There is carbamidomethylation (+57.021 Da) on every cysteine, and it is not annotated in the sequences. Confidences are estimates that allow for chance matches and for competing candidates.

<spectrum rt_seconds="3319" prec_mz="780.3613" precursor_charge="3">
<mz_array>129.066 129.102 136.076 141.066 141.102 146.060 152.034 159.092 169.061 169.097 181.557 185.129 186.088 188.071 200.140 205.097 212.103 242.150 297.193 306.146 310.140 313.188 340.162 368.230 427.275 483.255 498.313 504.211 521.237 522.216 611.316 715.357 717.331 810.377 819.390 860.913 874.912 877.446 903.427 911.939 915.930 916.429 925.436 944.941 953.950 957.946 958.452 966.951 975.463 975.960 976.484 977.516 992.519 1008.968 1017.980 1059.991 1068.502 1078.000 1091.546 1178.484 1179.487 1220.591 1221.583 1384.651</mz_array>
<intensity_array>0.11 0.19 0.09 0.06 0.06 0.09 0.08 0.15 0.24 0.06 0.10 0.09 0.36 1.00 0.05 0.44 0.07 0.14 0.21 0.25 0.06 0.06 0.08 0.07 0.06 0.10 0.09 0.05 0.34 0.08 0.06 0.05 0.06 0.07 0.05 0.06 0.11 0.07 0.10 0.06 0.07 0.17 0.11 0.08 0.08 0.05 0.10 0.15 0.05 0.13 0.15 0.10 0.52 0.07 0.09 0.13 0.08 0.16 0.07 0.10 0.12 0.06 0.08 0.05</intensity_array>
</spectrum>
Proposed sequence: GQPAKADQCYEDVRVSQTTW
Assignment confidence: probable
Lower-ranked matches: -
Modified residues: only the fixed ones; Elemental formula: C99H151N29O35S; Calculated mass: 2338.0648 Da; Explained intensity: 32%; Bonds covered: 7 of 19; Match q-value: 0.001; Protein: Coronin-1A (CORO1A, P31146); Organism: Homo sapiens; Neutral mass: 2338.062 Da
Peak identities: Imm-Y 136.08, Imm-W 159.09, b2-NH3 169.06, b2 186.09, y1 205.10, internal PAK 297.19, y2 306.15, internal PAKA 368.23, internal PAKAD 483.26, internal PAKADQ 611.32, y7 877.45, b17-H2O^2 957.95, b17-H2O^2 iso1 958.45, b17^2 966.95, b18-NH3^2 1008.97, y18-H2O^2 1068.50, y9 1091.55, y10 1220.59

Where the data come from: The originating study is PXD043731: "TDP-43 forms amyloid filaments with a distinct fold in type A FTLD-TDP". The sample is from Homo sapiens. Protease: chymotrypsin. These are HCD spectra acquired on Orbitrap Eclipse.